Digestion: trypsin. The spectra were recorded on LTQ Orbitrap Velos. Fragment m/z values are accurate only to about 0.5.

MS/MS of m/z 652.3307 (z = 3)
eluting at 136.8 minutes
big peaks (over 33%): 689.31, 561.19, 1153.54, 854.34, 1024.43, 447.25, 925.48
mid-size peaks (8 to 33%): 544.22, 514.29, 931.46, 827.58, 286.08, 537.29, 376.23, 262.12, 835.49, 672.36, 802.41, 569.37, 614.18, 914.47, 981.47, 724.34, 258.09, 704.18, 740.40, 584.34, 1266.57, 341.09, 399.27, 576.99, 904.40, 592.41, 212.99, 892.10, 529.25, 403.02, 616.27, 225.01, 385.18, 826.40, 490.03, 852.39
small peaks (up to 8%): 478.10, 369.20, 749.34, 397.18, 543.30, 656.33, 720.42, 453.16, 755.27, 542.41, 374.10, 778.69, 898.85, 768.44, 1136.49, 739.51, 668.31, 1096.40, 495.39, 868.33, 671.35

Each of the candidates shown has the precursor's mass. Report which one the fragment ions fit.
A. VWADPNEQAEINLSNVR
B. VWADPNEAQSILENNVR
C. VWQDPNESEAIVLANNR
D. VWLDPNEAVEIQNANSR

VWLDPNEAVEIQNANSR (D). Ion types: b and y; matched: 3 for A, 4 for B, 6 for C and 19 for D.

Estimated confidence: 99%
Fragment annotation: [(689.31, "y6"), (561.19, "y5"), (1153.54, "b10"), (854.34, "b7"), (1024.43, "b9"), (447.25, "y4"), (925.48, "b8"), (544.22, "y5-NH3"), (514.29, "b4"), (931.46, "y8"), (286.08, "b2"), (376.23, "y3"), (262.12, "y2"), (835.49, "y15²⁺"), (802.41, "y7"), (258.09, "a2 or b4²⁺"), (1266.57, "b11"), (399.27, "b3"), (616.27, "y11²⁺"), (826.40, "a7 or y15-H2O²⁺"), (543.30, "y5-H2O"), (542.41, "y10-H2O²⁺"), (1136.49, "b10-NH3"), (671.35, "y6-H2O")]